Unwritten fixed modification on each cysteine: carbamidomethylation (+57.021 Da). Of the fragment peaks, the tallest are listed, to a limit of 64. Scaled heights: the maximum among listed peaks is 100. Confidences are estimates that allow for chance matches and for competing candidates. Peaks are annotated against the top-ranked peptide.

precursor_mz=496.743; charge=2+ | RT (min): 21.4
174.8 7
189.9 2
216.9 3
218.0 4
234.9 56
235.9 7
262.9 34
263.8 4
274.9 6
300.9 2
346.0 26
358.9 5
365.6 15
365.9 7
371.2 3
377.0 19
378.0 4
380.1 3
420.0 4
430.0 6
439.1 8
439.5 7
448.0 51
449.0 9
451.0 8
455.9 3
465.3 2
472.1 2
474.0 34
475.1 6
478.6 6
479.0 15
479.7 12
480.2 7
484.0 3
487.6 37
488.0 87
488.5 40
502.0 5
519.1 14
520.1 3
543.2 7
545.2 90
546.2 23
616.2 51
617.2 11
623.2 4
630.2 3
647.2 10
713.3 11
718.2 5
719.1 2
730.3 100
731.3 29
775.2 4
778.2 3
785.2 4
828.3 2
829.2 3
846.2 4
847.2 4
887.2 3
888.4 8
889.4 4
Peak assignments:
y2	218.0
a2	234.9
b2	262.9
y4	346.0
b3-H2O	358.9
y8^2+	365.6
b3	377.0
b3 M+1	378.0
a4	420.0
b4-H2O	430.0
y9^2+	439.1
b4	448.0
b4 M+1	449.0
y5	474.0
y5 M+1	475.1
precursor-H2O^2+	488.0
precursor-NH3^2+	488.5
b5-NH3	502.0
b5	519.1
b5 M+1	520.1
y6	545.2
y6 M+1	546.2
y7	616.2
y7 M+1	617.2
b6-NH3	630.2
b6	647.2
y8-NH3	713.3
b7	718.2
b7 M+1	719.1
y8	730.3
y8 M+1	731.3
b8	775.2
b9-NH3	829.2
b9	846.2
Match: DFNAAQAGAK, 99%
Modifications: none
Calculated mass: 991.4723 Da
Matched intensity: 81%
Bonds covered: 9 of 9
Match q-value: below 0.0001
Observed mass: 991.471 Da

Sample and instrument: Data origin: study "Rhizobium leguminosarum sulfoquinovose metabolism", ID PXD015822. Taxonomy: Rhizobium cf. leguminosarum. Enzyme: trypsin. Measured on LTQ Orbitrap Elite (CID). The fragment scans are low resolution (about ±0.5 m/z).